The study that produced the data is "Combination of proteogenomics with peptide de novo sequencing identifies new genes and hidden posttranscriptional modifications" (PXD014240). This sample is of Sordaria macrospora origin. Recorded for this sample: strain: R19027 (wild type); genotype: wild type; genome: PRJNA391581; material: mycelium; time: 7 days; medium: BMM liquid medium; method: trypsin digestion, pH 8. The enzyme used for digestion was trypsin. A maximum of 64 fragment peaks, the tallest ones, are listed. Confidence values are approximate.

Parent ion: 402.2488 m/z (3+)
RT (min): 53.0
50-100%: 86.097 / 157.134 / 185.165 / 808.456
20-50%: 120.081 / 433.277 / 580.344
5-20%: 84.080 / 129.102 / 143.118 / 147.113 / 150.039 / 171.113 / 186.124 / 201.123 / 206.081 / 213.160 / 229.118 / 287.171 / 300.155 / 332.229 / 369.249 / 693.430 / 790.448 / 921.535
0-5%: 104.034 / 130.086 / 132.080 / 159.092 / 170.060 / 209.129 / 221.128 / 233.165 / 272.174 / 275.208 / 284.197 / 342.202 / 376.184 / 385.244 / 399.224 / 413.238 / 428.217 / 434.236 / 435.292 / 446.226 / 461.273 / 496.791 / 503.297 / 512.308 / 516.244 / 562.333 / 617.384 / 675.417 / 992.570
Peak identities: 86.097 = Imm-L/I; 808.456 = y7; 185.165 = a2; 580.344 = y5; 120.081 = Imm-F; 433.277 = y4; 129.102 = y1-H2O; 300.155 = AID internal; 693.430 = y6; 213.160 = b2; 332.229 = y3; 186.124 = GK internal; 201.123 = ID-CO internal; 171.113 = VA internal; 921.535 = y8; 229.118 = ID internal; 143.118 = VA-CO internal; 287.171 = TGK internal; 790.448 = y7-H2O; 147.113 = y1; 84.080 = Imm-K-NH3; 399.224 = VAID internal; 275.208 = y2; 512.308 = b5; 284.197 = b3; 992.570 = y9; 461.273 = y8^2; 562.333 = y5-H2O; 496.791 = y9^2; 130.086 = y1-NH3; 376.184 = DIF internal; 342.202 = IDI internal; 413.238 = AIDI internal; 434.236 = FTGK internal; 675.417 = y6-H2O
Rank 1: LVAIDIFTGKK - almost certain
Elemental formula: C57H97N13O15; Monoisotopic mass: 1203.7227 Da; Explained intensity: 81%; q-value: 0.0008; From protein: Eukaryotic translation initiation factor 5A (SMACR_01714, A0A8S9A1U8); Protein positions: 65-75; Neutral mass: 1203.725 Da; Peptide ends: one end was not made by the enzyme; Residues the ladder does not order: L1-V2